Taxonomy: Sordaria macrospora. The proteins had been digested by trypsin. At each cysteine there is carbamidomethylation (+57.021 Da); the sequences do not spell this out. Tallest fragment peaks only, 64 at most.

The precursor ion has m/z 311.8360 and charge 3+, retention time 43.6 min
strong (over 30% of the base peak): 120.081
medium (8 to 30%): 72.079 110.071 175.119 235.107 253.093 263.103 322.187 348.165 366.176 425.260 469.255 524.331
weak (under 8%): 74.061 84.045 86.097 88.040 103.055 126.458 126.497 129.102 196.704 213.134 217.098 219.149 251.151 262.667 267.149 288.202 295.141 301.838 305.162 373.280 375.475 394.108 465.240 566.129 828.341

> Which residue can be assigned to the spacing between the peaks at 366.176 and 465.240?
The step is 99.064; valine (V) has residue mass 99.068 and matches it.

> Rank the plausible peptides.
HDLVFFR (prob. 0.99)

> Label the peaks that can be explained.
- y1, 175.119
- y2, 322.187
- y3, 469.255
- b2, 253.093
- b3, 366.176
- b4, 465.240
- y2-17, 305.162
- b3-18, 348.165
- internal-FF-28, 267.149
- internal-FF, 295.141
- imm(V), 72.079
- imm(L/I), 86.097
- imm(D), 88.040
- imm(H), 110.071
- imm(F), 120.081

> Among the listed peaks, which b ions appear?
b2, b3 and b4.